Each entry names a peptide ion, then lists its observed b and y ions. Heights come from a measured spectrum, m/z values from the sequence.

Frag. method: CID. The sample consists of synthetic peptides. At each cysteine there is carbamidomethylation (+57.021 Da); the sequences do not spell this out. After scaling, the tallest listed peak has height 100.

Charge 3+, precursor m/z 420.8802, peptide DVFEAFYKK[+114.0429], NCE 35
215.103 <10.00> "b2"
276.661 <3.00> "y3^2"
350.195 <1.00> "y4^2"
385.713 <2.00> "y5^2"
389.251 <1.00> "y2"
450.235 <3.00> "y6^2"
523.769 <100.00> "y7^2"
552.314 <2.00> "y3"
770.420 <2.00> "y5"

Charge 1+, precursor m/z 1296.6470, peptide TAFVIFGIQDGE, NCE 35
419.229 <3.00> "b4"
448.167 <2.00> "y4"
532.313 <9.00> "b5"
561.251 <9.00> "y5"
618.273 <11.00> "y6"
679.381 <18.01> "b6"
736.403 <34.01> "b7"
765.341 <62.99> "y7"
849.487 <100.00> "b8"
878.425 <35.01> "y8"
977.494 <47.00> "y9"
1092.572 <58.01> "b10"
1124.562 <10.00> "y10"
1149.594 <28.00> "b11"

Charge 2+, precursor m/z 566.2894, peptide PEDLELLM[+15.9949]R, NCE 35
175.119 <7.50> "y1"
227.103 <17.50> "b2"
322.154 <7.50> "y2"
339.186 <2.50> "y5^2"
342.130 <25.00> "b3"
435.238 <20.00> "y3"
453.242 <10.00> "y7^2"
455.214 <15.00> "b4"
517.763 <7.50> "y8^2"
548.323 <100.00> "y4"
584.256 <12.50> "b5"
677.365 <37.50> "y5"
697.340 <10.00> "b6"
790.449 <17.50> "y6"
810.424 <5.00> "b7"
905.476 <60.01> "y7"
957.460 <10.00> "b8"
1034.519 <12.50> "y8"

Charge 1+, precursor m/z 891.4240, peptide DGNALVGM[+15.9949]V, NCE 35
265.122 <2.00> "y2"
322.143 <3.00> "y3"
358.136 <4.00> "b4"
421.212 <36.01> "y4"
471.220 <20.00> "b5"
534.296 <30.00> "y5"
570.288 <100.00> "b6"
605.333 <15.00> "y6"
627.310 <24.00> "b7"
719.376 <8.00> "y7"
774.345 <100.00> "b8"
776.397 <3.00> "y8"

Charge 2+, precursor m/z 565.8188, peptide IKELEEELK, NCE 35
242.186 <16.00> "b2"
260.197 <15.00> "y2"
371.229 <15.00> "b3"
389.239 <3.00> "y3"
484.313 <3.00> "b4"
509.277 <58.01> "y8^2"
518.282 <14.00> "y4"
613.356 <8.00> "b5"
647.325 <13.00> "y5"
742.398 <4.00> "b6"
760.409 <31.01> "y6"
871.441 <35.01> "b7"
889.451 <100.00> "y7"
984.525 <9.00> "b8"
1017.546 <4.00> "y8"

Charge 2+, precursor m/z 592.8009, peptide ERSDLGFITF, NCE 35
267.134 <58.01> "y2"
286.151 <1.00> "b2"
380.218 <14.00> "y3"
403.196 <1.00> "b7^2"
459.738 <13.00> "b8^2"
488.210 <8.00> "b4"
510.261 <100.00> "b9^2"
527.286 <4.00> "y4"
584.308 <15.00> "y5"
601.294 <6.00> "b5"
658.315 <4.00> "b6"
697.392 <2.00> "y6"
805.384 <33.01> "b7"
899.451 <2.00> "y8"
918.468 <91.02> "b8"
1019.516 <21.00> "b9"

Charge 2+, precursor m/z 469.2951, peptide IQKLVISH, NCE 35
156.077 <14.00> "y1"
242.150 <37.99> "b2"
243.109 <21.00> "y2"
348.724 <9.00> "y6^2"
356.193 <21.00> "y3"
370.245 <7.00> "b3"
412.753 <20.00> "y7^2"
455.261 <22.00> "y4"
483.329 <11.00> "b4"
568.345 <41.99> "y5"
582.397 <13.00> "b5"
695.481 <14.00> "b6"
696.440 <100.00> "y6"
782.513 <11.00> "b7"
824.499 <3.00> "y7"

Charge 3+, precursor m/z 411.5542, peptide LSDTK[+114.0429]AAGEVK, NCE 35
147.113 <3.00> "y1"
201.123 <11.00> "b2"
216.626 <3.00> "y4^2"
246.181 <18.99> "y2"
252.145 <12.00> "y5^2"
287.663 <10.00> "y6^2"
316.150 <11.00> "b3"
330.172 <18.01> "b5^2"
365.690 <31.01> "b6^2"
375.224 <4.00> "y3"
401.209 <38.99> "b7^2"
417.198 <14.00> "b4"
429.719 <2.00> "b8^2"
432.245 <100.00> "y4"
459.256 <13.00> "y8^2"
494.241 <8.00> "b9^2"
503.282 <68.02> "y5"
516.770 <54.00> "y9^2"
543.775 <3.00> "b10^2"
560.286 <70.02> "y10^2"
574.320 <46.00> "y6"
659.336 <7.00> "b5"
730.373 <8.00> "b6"

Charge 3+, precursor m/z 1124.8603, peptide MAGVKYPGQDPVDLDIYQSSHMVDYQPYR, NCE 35
359.175 <2.00> "b4"
435.235 <4.00> "y3"
487.270 <2.00> "b5"
563.294 <2.00> "y4"
622.311 <2.00> "b12^2"
650.333 <18.01> "b6"
691.812 <1.00> "y11^2"
726.357 <30.00> "y5"
747.386 <2.00> "b7"
837.372 <2.00> "y13^2"
841.384 <9.00> "y6"
893.914 <7.00> "y14^2"
931.953 <1.00> "b17^2"
932.466 <3.00> "b9"
940.452 <8.00> "y7"
951.428 <2.00> "y15^2"
1007.970 <11.00> "y16^2"
1039.499 <1.00> "b19^2"
1047.493 <12.00> "b10"
1065.484 <3.00> "y17^2"
1071.493 <9.00> "y8"
1083.015 <2.00> "b20^2"
1151.544 <2.00> "b21^2"
1163.544 <39.99> "y19^2"
1208.552 <6.00> "y9"
1217.064 <6.00> "b22^2"
1221.057 <6.00> "y20^2"
1243.614 <2.00> "b12"
1266.599 <5.00> "b23^2"
1285.087 <1.00> "y21^2"
1295.584 <4.00> "y10"
1313.598 <9.00> "y22^2"
1324.112 <24.00> "b24^2"
1358.641 <5.00> "b13"
1362.124 <100.00> "y23^2"
1382.616 <7.00> "y11"
1443.656 <32.01> "y24^2"
1469.673 <7.00> "b26^2"
1507.703 <10.00> "y25^2"
1510.674 <3.00> "y12"
1586.752 <4.00> "b15"
1599.731 <2.00> "b28^2"
1673.738 <4.00> "y13"
1699.836 <1.00> "b16"
1786.822 <3.00> "y14"
1901.849 <1.00> "y15"

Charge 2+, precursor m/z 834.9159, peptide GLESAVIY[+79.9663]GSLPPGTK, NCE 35
402.235 <4.00> "y4"
458.225 <2.00> "b5"
499.287 <100.00> "y5"
500.231 <13.00> "y9^2"
557.293 <6.00> "b6"
612.372 <7.00> "y6"
641.826 <1.00> "y12^2"
670.377 <7.00> "b7"
699.404 <3.00> "y7"
749.863 <1.00> "y14^2"
756.425 <17.00> "y8"
806.405 <2.00> "y15^2"
913.407 <12.00> "b8"
970.428 <3.00> "b9"
999.455 <14.00> "y9"
1057.460 <8.00> "b10"
1112.539 <14.00> "y10"
1170.544 <56.01> "b11"
1211.607 <9.00> "y11"
1267.597 <1.00> "b12"

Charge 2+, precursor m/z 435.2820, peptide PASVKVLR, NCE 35
169.097 <23.00> "b2"
175.119 <16.00> "y1"
242.150 <2.00> "b5^2"
256.129 <23.00> "b3"
258.187 <8.00> "y4^2"
288.203 <12.00> "y2"
307.721 <2.00> "y5^2"
351.237 <77.98> "y6^2"
355.198 <11.00> "b4"
387.271 <100.00> "y3"
483.293 <6.00> "b5"
515.366 <70.02> "y4"
582.361 <4.00> "b6"
614.435 <23.00> "y5"
695.445 <8.00> "b7"
701.467 <87.01> "y6"
772.504 <21.00> "y7"

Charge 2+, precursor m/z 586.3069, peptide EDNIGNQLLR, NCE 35
175.119 <5.00> "y1"
245.077 <1.00> "b2"
288.203 <12.00> "y2"
359.120 <8.00> "b3"
401.287 <11.00> "y3"
407.251 <1.00> "y7^2"
464.272 <6.00> "y8^2"
472.204 <14.00> "b4"
529.225 <10.00> "b5"
643.268 <11.00> "b6"
700.410 <100.00> "y6"
771.327 <1.00> "b7"
813.494 <7.00> "y7"
884.411 <2.00> "b8"
927.537 <4.00> "y8"
997.495 <4.00> "b9"

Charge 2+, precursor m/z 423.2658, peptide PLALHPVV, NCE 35
211.144 <15.00> "b2"
217.155 <2.00> "y2"
282.181 <5.00> "b3"
314.207 <28.00> "y3"
315.192 <13.00> "b6^2"
364.726 <100.00> "b7^2"
374.739 <2.00> "y7^2"
395.265 <4.00> "b4"
451.266 <2.00> "y4"
532.324 <38.99> "b5"
564.350 <4.00> "y5"
629.377 <2.00> "b6"
635.388 <47.00> "y6"
728.445 <3.00> "b7"
748.472 <10.00> "y7"

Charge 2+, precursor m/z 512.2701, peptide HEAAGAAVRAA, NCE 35
244.153 <1.00> "y5^2"
267.109 <36.01> "b2"
317.193 <2.00> "y3"
338.146 <6.00> "b3"
409.183 <11.00> "b4"
416.262 <3.00> "y4"
432.228 <10.00> "b9^2"
466.204 <3.00> "b5"
467.746 <8.00> "b10^2"
487.299 <8.00> "y5"
537.242 <3.00> "b6"
558.336 <4.00> "y6"
608.279 <3.00> "b7"
615.357 <25.00> "y7"
686.394 <29.00> "y8"
707.347 <2.00> "b8"
757.432 <100.00> "y9"
886.474 <26.00> "y10"